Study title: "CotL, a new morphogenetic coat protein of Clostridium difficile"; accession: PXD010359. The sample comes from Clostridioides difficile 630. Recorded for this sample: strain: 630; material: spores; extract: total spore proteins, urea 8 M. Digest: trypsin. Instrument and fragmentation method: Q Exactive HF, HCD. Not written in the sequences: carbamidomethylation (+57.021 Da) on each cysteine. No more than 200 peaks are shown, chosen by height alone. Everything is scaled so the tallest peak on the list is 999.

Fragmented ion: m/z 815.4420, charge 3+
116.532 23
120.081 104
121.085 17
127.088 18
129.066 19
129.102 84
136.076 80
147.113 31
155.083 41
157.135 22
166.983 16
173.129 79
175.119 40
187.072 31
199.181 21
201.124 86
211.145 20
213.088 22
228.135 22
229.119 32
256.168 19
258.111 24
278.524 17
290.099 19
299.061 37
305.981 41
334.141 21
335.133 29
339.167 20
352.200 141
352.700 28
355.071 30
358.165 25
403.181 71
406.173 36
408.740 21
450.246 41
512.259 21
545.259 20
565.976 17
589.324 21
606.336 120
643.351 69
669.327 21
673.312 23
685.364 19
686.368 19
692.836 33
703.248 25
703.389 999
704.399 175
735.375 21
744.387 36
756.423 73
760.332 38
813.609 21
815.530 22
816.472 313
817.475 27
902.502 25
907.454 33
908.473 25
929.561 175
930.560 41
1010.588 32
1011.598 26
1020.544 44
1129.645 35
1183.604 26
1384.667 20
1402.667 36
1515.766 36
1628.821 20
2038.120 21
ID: ISSDIDEIKQADSLILPGVGAFR
How sure: 90%
Lower-ranked matches: nothing close
Intensity explained: 60%
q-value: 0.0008
Species: Clostridioides difficile
Labelled peaks: 120.081 imm. F | 121.085 imm. F M+1 | 127.088 int PG-CO | 129.066 int GA | 155.083 int PG | 173.129 a2 | 175.119 y1 | 201.124 b2 | 211.145 int LP | 228.135 int VGA | 229.119 int DI | 290.099 int SSD | 352.200 y7++ | 352.700 y7++ M+1 | 403.181 b4 | 408.740 y8++ | 450.246 y4 | 606.336 y6 | 686.368 y7-NH3 | 692.836 b13-H2O++ | 703.389 y7 | 704.399 y7 M+1 | 760.332 b7 | 929.561 y9 | 930.560 y9 M+1 | 1384.667 b13-H2O | 1402.667 b13 | 1515.766 b14 | 1628.821 b15
Likely also present: EGFLYLAEAGADFVK (2+, m/z 815.41): 147.113 y1 | 187.072 b2 | 334.141 b3 | 907.454 y9 | 1020.544 y10 | 1183.604 y11